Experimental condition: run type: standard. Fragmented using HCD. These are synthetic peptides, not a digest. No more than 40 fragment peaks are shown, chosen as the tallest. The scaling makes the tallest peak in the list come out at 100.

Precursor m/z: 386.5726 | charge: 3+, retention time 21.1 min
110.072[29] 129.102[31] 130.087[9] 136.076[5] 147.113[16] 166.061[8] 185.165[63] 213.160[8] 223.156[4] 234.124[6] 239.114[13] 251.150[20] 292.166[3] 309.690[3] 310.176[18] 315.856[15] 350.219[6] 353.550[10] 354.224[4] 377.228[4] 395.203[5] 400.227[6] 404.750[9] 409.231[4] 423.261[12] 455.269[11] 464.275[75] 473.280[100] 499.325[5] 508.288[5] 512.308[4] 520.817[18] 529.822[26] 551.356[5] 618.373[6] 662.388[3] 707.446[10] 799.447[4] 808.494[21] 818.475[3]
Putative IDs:
1) VIHTGVKLYK (prob. 99%)
PTMs: none | Precursor mass error: -0.7 ppm | Intensity explained: 89% | Backbone bonds with an ion: 9 of 9
Annotation: 110.072 (immonium H), 129.102 (y1-H2O), 130.087 (y1-NH3), 136.076 (immonium Y), 147.113 (y1), 185.165 (a2), 213.160 (b2), 223.156 (internal IH-CO), 239.114 (internal HT), 251.150 (internal IH), 292.166 (y2-H2O), 310.176 (y2), 315.856 (y8+++), 350.219 (b3), 353.550 (y9+++), 354.224 (y6++), 395.203 (internal HTGV), 404.750 (y7++), 423.261 (y3), 464.275 (y8-H2O++), 473.280 (y8++), 508.288 (b5), 520.817 (y9-H2O++), 529.822 (y9++), 551.356 (y4), 707.446 (y6), 808.494 (y7)